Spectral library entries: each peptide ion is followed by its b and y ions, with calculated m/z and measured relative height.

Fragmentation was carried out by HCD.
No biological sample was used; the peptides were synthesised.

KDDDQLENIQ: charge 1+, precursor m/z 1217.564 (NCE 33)
147.0764 ... 11 y1
244.1292 ... 18 b2
260.1605 ... 8 y2
359.1561 ... 24 b3
374.2034 ... 3 y3
474.1831 ... 44 b4
503.2460 ... 4 y4
602.2416 ... 38 b5
715.3257 ... 78 b6
744.3887 ... 7 y6
844.3683 ... 100 b7
958.4113 ... 91 b8
1071.4952 ... 89 b9

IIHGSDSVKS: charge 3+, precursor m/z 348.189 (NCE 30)
106.0499 ... 24 y1
182.6208 ... 10 b3(2+)
210.6263 ... 5 y4(2+)
211.1315 ... 2 b4(2+)
227.1754 ... 2 b2
234.1448 ... 100 y2
254.6475 ... 2 b5(2+)
312.1610 ... 5 b6(2+)
333.2133 ... 19 y3
355.6770 ... 2 b7(2+)
364.2343 ... 23 b3
408.6960 ... 90 y8(2+)
420.2453 ... 21 y4
421.2558 ... 8 b4
465.2380 ... 18 y9(2+)
508.2878 ... 5 b5
535.2722 ... 9 y5
622.3043 ... 4 y6
623.3148 ... 12 b6
679.3257 ... 45 y7
710.3468 ... 9 b7
816.3846 ... 6 y8

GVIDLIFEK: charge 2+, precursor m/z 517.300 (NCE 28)
147.1128 ... 10 y1
157.0972 ... 25 b2
270.1812 ... 7 b3
276.1554 ... 8 y2
385.2082 ... 7 b4
423.2238 ... 30 y3
439.2551 ... 15 y7(2+)
488.7893 ... 1 y8(2+)
498.2922 ... 3 b5
536.3079 ... 21 y4
649.3920 ... 41 y5
764.4189 ... 99 y6
877.5029 ... 100 y7

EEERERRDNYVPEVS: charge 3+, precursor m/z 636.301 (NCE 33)
106.0499 ... 17 y1
205.1183 ... 17 y2
431.2137 ... 14 y4
493.2441 ... 23 b7(2+)
544.2361 ... 2 b4
550.7576 ... 8 b8(2+)
607.7791 ... 3 b9(2+)
617.8124 ... 1 y10(2+)
673.2787 ... 3 b5
689.3107 ... 13 b10(2+)
738.8449 ... 42 b11(2+)
787.3713 ... 6 b12(2+)
829.3799 ... 11 b6
851.8926 ... 100 b13(2+)
901.4268 ... 6 b14(2+)

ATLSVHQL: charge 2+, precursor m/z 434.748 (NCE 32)
132.1019 ... 5 y1
173.0921 ... 49 b2
260.1605 ... 19 y2
348.7056 ... 3 y6(2+)
373.2082 ... 2 b4
397.2194 ... 100 y3
496.2878 ... 20 y4
583.3198 ... 91 y5
609.3355 ... 1 b6
696.4039 ... 46 y6
797.4516 ... 6 y7

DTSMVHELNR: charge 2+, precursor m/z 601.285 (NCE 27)
175.1190 ... 8 y1
217.0819 ... 9 b2
289.1619 ... 7 y2
304.1139 ... 17 b3
334.6774 ... 20 y5(2+)
384.2116 ... 14 y6(2+)
402.2459 ... 15 y3
435.1544 ... 17 b4
449.7318 ... 15 y7(2+)
493.2478 ... 46 y8(2+)
531.2885 ... 31 y4
534.2228 ... 10 b5
543.7717 ... 41 y9(2+)
668.3475 ... 100 y5
671.2817 ... 10 b6
767.4158 ... 42 y6
800.3243 ... 6 b7
898.4564 ... 14 y7
913.4084 ... 4 b8
985.4884 ... 19 y8
1027.4513 ... 2 b9

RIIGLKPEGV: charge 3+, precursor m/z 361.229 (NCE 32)
118.0863 ... 43 y1
175.1077 ... 19 y2
270.1924 ... 100 b2
304.1503 ... 2 y3
383.2765 ... 15 b3
389.7685 ... 10 b7(2+)
401.2031 ... 51 y4
440.2980 ... 69 b4
454.2898 ... 2 b8(2+)
482.8005 ... 6 b9(2+)
529.2980 ... 25 y5
553.3820 ... 72 b5
681.4770 ... 41 b6
699.4036 ... 6 y7

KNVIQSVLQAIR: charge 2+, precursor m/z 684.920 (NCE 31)
175.1190 ... 14 y1
243.1452 ... 12 b2
288.2030 ... 3 y2
342.2136 ... 27 b3
359.2401 ... 6 y3
455.2976 ... 17 b4
487.2987 ... 11 y4
583.3562 ... 8 b5
600.3828 ... 20 y5
670.3882 ... 3 b6
699.4512 ... 16 y6
769.4567 ... 5 b7
786.4832 ... 59 y7
882.5407 ... 3 b8
914.5418 ... 100 y8
1027.6259 ... 77 y9
1081.6365 ... 3 b10
1126.6942 ... 39 y10
1194.7205 ... 3 b11
1240.7372 ... 39 y11

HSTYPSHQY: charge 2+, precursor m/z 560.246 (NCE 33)
225.0982 ... 98 b2
310.1397 ... 20 y2
326.1459 ... 21 b3
405.6801 ... 42 b7(2+)
447.1987 ... 45 y3
448.2009 ... 16 y7(2+)
469.7094 ... 86 b8(2+)
489.2092 ... 38 b4
631.2834 ... 100 y5
673.2940 ... 42 b6
810.3529 ... 27 b7
982.4265 ... 55 y8

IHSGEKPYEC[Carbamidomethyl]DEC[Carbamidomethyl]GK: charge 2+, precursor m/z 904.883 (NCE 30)
251.1503 ... 62 b2
338.1823 ... 12 b3
364.1649 ... 11 y3
493.2075 ... 23 y4
524.2463 ... 33 b5
608.2344 ... 8 y5
652.3413 ... 35 b6
723.3037 ... 9 b12(2+)
768.2651 ... 8 y6
779.8110 ... 71 y13(2+)
848.3405 ... 79 y14(2+)
897.3077 ... 8 y7
1157.4238 ... 100 y9
1285.5188 ... 24 y10
1471.5828 ... 12 y12
1558.6149 ... 41 y13